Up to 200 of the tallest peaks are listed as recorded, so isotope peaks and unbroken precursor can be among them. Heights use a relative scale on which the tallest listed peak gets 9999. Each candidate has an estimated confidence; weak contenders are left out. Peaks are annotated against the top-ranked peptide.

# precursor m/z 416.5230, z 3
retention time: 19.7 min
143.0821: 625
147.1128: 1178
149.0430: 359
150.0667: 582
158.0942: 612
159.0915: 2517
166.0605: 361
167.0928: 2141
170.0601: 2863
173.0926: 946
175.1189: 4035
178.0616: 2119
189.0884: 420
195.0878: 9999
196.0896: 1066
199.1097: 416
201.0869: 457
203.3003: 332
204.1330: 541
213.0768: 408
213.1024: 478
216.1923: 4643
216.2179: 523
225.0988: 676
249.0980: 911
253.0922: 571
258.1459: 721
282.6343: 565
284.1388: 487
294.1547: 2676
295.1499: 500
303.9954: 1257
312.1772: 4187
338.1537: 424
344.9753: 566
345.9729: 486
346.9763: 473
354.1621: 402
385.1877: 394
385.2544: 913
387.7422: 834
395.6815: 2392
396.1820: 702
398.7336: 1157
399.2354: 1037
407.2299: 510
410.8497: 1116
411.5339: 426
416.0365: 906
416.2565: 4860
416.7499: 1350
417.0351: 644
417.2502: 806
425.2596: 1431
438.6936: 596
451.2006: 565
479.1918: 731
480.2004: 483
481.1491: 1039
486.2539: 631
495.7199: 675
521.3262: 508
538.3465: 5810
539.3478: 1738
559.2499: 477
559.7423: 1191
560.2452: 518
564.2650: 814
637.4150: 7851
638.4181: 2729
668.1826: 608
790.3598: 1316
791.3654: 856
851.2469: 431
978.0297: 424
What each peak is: 175.1189 (y1+ +R) | 312.1772 (y2+ +H) | 564.2650 (y4+ +HD) | 282.6343 (y4++) | 790.3598 (y6+ +PE) | 395.6815 (y6++) | 495.7199 (y8++ +AE) | 158.0942 (y1-NH3+) | 295.1499 (y2-NH3+) | 338.1537 (y5-H2O++) | 451.2006 (y7-H2O++) | 410.8497 (parent-NH3+++) | 159.0915 (W immonium) | 396.1820 (y6++ 13C) | 791.3654 (y6+ 13C)
Top hit: WAAEPEHDHR
Conf.: secure
Calculated monoisotopic mass: 1246.5479 Da; Intensity explained: 21%; Cleavages seen: 5 of 9; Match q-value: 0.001; Protein match: Cytochrome c1, heme protein, mitochondrial (CYC1, P00125); Precursor neutral mass: 1246.547 Da; Order taken from the database: W1-A2, A3-E4, P5-E6, H7-D8
Probable second peptide in the scan: GHVLLHR [z=2] - 195.0878 (b2+) | 294.1547 (b3+) | 425.2596 (y3+) | 538.3465 (y4+) | 637.4150 (y5+)

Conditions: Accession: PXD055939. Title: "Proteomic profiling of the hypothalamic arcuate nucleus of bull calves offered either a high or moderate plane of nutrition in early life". The biological source of the sample is Bos taurus. Recorded for this sample: material: hypothalamic arcuate nucleus. The peptides result from digestion with trypsin. MS2 spectra: HCD, acquired on Q Exactive HF.